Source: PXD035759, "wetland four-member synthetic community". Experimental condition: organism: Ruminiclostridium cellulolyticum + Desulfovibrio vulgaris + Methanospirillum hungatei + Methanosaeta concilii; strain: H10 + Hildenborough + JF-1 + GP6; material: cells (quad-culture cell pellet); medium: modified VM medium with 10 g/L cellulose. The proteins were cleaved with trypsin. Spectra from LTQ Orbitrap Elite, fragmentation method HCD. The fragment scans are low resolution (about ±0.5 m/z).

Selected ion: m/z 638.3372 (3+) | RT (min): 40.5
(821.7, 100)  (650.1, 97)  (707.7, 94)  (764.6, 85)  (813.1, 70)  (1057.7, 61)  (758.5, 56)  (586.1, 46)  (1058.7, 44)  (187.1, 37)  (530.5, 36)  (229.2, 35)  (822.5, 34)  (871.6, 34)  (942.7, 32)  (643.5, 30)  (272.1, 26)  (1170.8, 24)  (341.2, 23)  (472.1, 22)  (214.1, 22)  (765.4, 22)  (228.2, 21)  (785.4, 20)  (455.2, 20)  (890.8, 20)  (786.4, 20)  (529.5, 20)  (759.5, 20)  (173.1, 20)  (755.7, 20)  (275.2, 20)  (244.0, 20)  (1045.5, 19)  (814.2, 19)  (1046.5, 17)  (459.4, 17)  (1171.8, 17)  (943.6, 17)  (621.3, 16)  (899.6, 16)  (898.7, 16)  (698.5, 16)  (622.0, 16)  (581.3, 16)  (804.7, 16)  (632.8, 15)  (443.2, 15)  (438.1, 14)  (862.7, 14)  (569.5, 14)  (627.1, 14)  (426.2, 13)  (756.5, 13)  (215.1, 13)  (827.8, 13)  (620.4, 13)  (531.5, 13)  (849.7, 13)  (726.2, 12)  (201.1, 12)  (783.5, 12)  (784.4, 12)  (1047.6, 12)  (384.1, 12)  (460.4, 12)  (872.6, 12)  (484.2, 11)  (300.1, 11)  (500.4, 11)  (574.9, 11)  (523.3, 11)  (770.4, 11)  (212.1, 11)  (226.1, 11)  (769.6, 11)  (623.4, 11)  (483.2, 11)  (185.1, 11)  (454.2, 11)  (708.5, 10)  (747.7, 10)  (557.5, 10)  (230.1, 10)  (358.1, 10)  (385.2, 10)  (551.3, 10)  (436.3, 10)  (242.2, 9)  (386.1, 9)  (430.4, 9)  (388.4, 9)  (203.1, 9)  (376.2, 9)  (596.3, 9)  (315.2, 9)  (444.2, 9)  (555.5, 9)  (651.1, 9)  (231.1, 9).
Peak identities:
b2	173.1
y2	275.2
y3	388.4
y4	459.4
y9²⁺ or y14³⁺	472.1
b5-NH3	483.2
y10²⁺	529.5
y5	530.5
y5+i	531.5
y11²⁺	586.1
y6	643.5
y13²⁺	650.1
y14²⁺	707.7
y7	758.5
y7+i	759.5
y15²⁺	764.6
y16²⁺	821.7
y8	871.6
y8+i	872.6
y9	942.7
y9+i	943.6
y10	1057.7
y10+i	1058.7
y11	1170.8
y11+i	1171.8
Call: GDVNNDGAIDALDIAALKK
Chance of being right: 99%
Next best: none
Mods: none; Molecular formula: C81H137N23O30; Precursor mass error: -0.2 ppm; Bonds covered: 15 of 18; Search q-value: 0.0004; Order not shown by the fragments: G1-D2, G7-A8